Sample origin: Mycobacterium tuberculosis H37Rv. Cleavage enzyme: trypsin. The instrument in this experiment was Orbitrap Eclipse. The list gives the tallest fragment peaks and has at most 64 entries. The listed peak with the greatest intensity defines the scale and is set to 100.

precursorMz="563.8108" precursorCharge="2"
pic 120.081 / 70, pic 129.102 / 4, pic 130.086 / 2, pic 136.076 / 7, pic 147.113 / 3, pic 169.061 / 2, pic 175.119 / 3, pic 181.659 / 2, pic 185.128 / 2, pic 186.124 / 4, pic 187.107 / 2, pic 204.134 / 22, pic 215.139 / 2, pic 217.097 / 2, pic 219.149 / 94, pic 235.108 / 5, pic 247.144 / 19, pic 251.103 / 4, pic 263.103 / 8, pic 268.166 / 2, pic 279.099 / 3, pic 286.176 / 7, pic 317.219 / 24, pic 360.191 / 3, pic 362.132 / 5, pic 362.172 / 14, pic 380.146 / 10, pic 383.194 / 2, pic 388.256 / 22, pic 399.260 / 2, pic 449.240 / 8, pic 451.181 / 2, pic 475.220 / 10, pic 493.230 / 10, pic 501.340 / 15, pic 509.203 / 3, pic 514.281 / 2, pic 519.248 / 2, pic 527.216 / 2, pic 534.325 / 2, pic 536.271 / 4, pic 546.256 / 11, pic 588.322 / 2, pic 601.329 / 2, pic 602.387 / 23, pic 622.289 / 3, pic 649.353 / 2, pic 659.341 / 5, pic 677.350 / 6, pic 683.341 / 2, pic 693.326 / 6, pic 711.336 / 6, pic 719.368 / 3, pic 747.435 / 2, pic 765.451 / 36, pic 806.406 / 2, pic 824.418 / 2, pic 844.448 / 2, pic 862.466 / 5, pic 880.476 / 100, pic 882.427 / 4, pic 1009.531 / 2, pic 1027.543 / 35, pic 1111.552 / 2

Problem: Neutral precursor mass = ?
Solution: 1125.607 Da, found by subtracting 1.00728 from the m/z and multiplying the difference by 2.

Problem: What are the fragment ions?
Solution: 147.11: y1 +K, 204.13: y2 +G, 317.22: y3 +I, 388.26: y4 +A, 501.34: y5 +L, 602.39: y6 +T, 765.45: y7 +Y, 880.48: y8 +D, 1027.54: y9 +F, 514.28: y9++, 247.14: b2 +VF, 362.17: b3 +D, 129.10: y1-H2O, 130.09: y1-NH3, 186.12: y2-H2O, 187.11: y2-NH3, 747.44: y7-H2O, 862.47: y8-H2O, 1009.53: y9-H2O, 219.15: a2, 185.13: internal LA, 215.14: internal TL, 235.11: internal FD-CO, 251.10: internal DY-CO, 263.10: internal FD, 268.17: internal TLA-H2O, 279.10: internal DY, 286.18: internal TLA, 362.13: internal DYT-H2O, 380.15: internal DYT, 399.26: internal TLAI, 449.24: internal YTLA, 493.23: internal DYTL, 527.22: internal FDYT, 120.08: immonium F, 136.08: immonium Y

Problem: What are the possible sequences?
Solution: {"VFDYTLAIGK": "99%"}